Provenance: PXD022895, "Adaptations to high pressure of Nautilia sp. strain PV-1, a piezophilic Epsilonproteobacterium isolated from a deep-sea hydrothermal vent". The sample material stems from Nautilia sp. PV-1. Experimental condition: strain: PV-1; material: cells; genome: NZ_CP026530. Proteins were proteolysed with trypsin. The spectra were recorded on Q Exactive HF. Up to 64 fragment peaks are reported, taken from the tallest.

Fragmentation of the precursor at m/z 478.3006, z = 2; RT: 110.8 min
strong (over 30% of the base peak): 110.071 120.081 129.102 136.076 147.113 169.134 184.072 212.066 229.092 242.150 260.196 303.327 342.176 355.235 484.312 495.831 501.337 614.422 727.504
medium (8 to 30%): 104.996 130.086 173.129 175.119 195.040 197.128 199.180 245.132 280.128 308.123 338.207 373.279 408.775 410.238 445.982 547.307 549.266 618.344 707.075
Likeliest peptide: NNIIQILK
Confidence: high, 99%
Mods: none; Chemical formula: C43H78N12O12; Theoretical neutral mass: 954.5862 Da; Bond coverage: 6 of 7; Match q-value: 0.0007; Observed mass: 954.587 Da
Matched peaks: {"614.422": "y5", "229.092": "b2", "129.102": "y1-H2O", "147.113": "y1", "355.235": "int(IIQ)", "242.150": "int(IQ)", "501.337": "y4", "260.196": "y2", "727.504": "y6", "212.066": "b2-NH3", "484.312": "y4-NH3", "342.176": "b3", "373.279": "y3", "130.086": "y1-NH3"}